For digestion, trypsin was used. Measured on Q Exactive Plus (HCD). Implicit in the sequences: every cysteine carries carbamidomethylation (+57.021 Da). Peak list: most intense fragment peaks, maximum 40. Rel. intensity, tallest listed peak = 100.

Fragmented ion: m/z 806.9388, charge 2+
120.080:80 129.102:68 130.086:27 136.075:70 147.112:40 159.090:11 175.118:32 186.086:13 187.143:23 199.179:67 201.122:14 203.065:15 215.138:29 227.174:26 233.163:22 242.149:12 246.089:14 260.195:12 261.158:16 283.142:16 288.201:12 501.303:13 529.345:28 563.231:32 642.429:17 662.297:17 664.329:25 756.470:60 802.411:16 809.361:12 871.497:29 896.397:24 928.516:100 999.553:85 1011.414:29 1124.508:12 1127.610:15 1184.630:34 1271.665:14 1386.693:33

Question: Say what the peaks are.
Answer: y1 +R = 175.118 | y2 +L = 288.201 | y5 +GAL = 529.345 | y6 +I = 642.429 | y7 +N = 756.470 | y8 +D = 871.497 | y9 +G = 928.516 | y10 +A = 999.553 | y11 +Q = 1127.610 | y12 +G = 1184.630 | y13 +S = 1271.665 | y14 +D = 1386.693 | b2 +LL = 227.174 | b12-NH3 = 1124.508 | a2 = 199.179 | internal GQ = 186.086 | internal DS = 203.065 | internal IGA = 242.149

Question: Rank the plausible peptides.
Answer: LLDSGQAGDNIGALLR
Estimated probability: 99%
Also possible: -

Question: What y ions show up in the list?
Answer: y1, y2, y5, y6, y7, y8, y9, y10, y11, y12, y13 and y14.

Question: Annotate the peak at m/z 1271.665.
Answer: The annotation at m/z 1271.665 is y13, which stands for the last 13 residues (SGQAGDNIGALLR), charge 1+.

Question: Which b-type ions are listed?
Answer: b2.

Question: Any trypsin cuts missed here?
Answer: No.